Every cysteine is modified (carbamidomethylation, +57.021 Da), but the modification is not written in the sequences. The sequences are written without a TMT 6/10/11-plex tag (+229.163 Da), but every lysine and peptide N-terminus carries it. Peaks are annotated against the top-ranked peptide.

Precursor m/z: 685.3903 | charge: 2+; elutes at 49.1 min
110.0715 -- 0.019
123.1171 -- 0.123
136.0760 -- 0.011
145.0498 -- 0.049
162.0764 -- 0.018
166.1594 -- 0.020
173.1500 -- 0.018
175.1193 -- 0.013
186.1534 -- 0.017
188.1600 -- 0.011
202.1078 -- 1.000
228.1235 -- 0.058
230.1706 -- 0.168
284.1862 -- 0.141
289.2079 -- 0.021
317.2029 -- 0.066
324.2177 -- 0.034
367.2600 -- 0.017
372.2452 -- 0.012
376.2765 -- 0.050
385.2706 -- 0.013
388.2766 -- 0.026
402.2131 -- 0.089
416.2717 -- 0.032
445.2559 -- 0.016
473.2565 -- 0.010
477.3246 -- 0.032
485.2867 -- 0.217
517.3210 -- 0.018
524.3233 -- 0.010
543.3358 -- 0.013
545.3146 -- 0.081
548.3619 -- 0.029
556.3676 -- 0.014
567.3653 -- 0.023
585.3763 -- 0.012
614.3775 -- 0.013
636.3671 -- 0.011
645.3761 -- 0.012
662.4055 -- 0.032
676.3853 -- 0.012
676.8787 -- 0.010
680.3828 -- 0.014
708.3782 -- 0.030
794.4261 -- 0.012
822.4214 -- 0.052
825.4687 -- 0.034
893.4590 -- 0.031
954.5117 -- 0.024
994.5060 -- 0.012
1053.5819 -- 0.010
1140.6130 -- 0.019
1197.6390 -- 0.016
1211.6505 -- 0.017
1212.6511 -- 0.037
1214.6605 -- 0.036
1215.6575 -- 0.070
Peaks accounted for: y1 +K = 376.2765; y2 +T = 477.3246; y3 +A = 548.3619; y4 +N = 662.4055; y5 +Y = 825.4687; y6 +E = 954.5117; y7 +V = 1053.5819; b1 +S = 317.2029; b2 +V = 416.2717; b3 +E = 545.3146; b4 +Y = 708.3782; b5 +N = 822.4214; b6 +A = 893.4590; b7 +T = 994.5060; y4-NH3 = 645.3761; a1 = 289.2079; a2 = 388.2766; a3 = 517.3210; a4 = 680.3828; a5 = 794.4261; precursor-H2O²⁺ = 676.3853; precursor-NH3²⁺ = 676.8787; imm Y = 136.0760; tag ion = 230.1706
First choice: SVEYNATK
Confidence in the match: 99%
Modified residues: only the fixed ones; Chemical formula: C55[13C]8H102N12[15N]2O19; Precursor error: +0.4 ppm; Share of listed intensity explained: 27%; Cleavages seen: 7 of 7; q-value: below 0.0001; From protein: LD16826p (Dmel\CG8569, Q7K264); Residues: 327-334; Taxon: Drosophila melanogaster; Neutral mass: 1368.766 Da

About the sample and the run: Origin (species): Drosophila melanogaster. Recorded for this sample: extract: iPOND streptavidin pull-down of EdU-labelled nascent chromatin; multiplexed conditions: EdU pulse and thymidine chase replicates. The digesting enzyme was trypsin. These are HCD spectra.